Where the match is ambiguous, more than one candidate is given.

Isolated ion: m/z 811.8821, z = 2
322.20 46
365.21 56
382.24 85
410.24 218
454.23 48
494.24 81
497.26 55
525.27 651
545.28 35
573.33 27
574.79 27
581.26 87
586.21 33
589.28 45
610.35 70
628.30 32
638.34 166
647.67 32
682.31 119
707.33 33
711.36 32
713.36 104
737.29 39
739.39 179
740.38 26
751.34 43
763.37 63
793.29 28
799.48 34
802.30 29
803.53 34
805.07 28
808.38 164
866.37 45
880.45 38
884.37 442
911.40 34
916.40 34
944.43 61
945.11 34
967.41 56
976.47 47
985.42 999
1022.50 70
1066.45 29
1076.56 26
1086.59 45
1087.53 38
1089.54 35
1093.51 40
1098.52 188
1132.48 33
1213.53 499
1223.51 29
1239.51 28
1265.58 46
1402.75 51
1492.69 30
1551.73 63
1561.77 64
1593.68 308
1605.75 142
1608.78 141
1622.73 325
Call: D(-h2o)LAKDITSDTSGDFR
Estimated probability: 0.60
Not ruled out: other [0.40]
Precursor neutral mass: 1621.750 Da
Peak assignments:
y4: 494.24
y5: 581.26
y6: 682.31
y8: 884.37
y9: 985.42
y10: 1098.52
y11: 1213.53
y14(2+): 763.37
b4: 410.24
b5: 525.27
b6: 638.34
b7: 739.39
y8-18: 866.37
y9-18: 967.41
a4: 382.24
a6: 610.35

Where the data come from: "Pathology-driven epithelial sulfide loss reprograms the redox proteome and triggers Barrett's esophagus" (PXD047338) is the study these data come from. Source species: Homo sapiens. Recorded for this sample: material: esophageal biopsy. Enzymatic digestion was performed using trypsin. Note that the instrument was timsTOF Pro 2.